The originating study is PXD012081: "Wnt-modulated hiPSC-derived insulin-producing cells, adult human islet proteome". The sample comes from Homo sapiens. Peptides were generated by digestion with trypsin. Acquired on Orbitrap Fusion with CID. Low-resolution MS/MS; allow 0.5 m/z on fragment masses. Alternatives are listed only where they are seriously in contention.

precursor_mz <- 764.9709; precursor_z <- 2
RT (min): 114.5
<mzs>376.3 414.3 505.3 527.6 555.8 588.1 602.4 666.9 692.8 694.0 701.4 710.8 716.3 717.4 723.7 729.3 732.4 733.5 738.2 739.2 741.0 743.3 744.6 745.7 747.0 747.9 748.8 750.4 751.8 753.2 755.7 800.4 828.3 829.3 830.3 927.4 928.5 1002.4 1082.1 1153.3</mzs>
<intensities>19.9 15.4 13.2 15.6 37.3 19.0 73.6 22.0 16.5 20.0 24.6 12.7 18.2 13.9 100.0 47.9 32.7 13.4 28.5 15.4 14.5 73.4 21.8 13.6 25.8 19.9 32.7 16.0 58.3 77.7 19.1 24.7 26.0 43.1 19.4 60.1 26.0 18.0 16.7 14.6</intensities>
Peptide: (+229.16)-ALLSDVVPEK(+229.16) (0.99)
PTMs: a TMT 6/10/11-plex tag on the N-terminus and a TMT 6/10/11-plex tag on K10
Monoisotopic mass: 1527.9278 Da
Precursor error: -0.4 ppm
Explained intensity: 31%
Bonds covered: 7 of 9
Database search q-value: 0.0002
Protein: Major facilitator superfamily domain-containing protein 9 (MFSD9, Q8NBP5)
Location: 154-163
Species: Homo sapiens
Order taken from the database: A1-L2, S4-D5
Annotation: 376.3 (y1 +K(+229.16)); 505.3 (y2 +E); 602.4 (y3 +P); 701.4 (y4 +V); 800.4 (y5 +V); 1002.4 (y7 +SD); 414.3 (b2 +(+229.16)-AL); 729.3 (b5 +LSD); 828.3 (b6 +V); 927.4 (b7 +V); 755.7 (prec-H2O(2+)); 928.5 (b7 isotope)